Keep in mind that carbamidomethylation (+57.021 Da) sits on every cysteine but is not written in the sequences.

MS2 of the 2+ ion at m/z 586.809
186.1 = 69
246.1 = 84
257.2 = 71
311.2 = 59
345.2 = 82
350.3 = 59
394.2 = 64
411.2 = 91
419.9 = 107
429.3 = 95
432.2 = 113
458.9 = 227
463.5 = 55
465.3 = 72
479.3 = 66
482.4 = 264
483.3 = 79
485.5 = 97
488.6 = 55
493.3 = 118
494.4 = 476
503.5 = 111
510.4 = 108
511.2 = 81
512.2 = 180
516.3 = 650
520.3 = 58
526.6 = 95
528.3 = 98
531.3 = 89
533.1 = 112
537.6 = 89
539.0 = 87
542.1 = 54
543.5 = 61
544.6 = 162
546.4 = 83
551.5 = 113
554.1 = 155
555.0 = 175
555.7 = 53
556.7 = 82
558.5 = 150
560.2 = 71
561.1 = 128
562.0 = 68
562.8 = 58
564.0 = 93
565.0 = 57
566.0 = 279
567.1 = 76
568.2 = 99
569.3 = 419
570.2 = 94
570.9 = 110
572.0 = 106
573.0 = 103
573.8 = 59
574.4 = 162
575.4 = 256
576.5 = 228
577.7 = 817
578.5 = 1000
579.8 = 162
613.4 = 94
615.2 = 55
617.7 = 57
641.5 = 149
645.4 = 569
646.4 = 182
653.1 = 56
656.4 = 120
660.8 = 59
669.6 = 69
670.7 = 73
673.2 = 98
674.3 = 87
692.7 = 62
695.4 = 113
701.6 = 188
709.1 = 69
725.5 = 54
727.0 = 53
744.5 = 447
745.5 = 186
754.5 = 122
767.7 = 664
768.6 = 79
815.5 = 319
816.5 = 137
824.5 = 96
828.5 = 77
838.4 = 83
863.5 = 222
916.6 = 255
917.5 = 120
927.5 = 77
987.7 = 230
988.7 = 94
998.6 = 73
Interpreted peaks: 246.1 y2 +AR, 345.2 y3 +V, 482.4 y4 +H, 645.4 y5 +Y, 744.5 y6 +V, 815.5 y7 +A, 916.6 y8 +T, 458.9 y8^2, 987.7 y9 +A, 494.4 y9^2, 558.5 y10^2 +Q, 186.1 b2 +GQ, 257.2 b3 +A, 429.3 b5 +TA, 528.3 b6 +V, 828.5 b8 +YH, 927.5 b9 +V, 998.6 b10 +A, 465.3 y4-NH3, 411.2 b5-H2O, 510.4 b6-H2O, 577.7 prec-H2O^2, 483.3 y4+i, 646.4 y5+i, 745.5 y6+i, 816.5 y7+i, 917.5 y8+i, 988.7 y9+i
Interpretation: GQATAVYHVAR
Estimated probability: 99%
Molecular formula: C51H81N17O15
Calculated mass: 1171.6098 Da
Backbone bonds with an ion: 10 of 10
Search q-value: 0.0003
Organism: Chlamydomonas reinhardtii
Observed mass: 1171.603 Da

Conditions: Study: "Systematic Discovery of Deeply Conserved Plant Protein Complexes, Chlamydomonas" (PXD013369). The biological material was derived from Chlamydomonas reinhardtii. Sample details: run type: fraction series; strain: UTEX 2337 (cell wall-less); material: whole cells; extract: nuclear extract (CelLytic PN kit); method: size exclusion fractionation (BioSep-SEC-s4000), Orbitrap Fusion; fraction: 34. The protease here was trypsin. Low-resolution MS/MS; allow 0.5 m/z on fragment masses.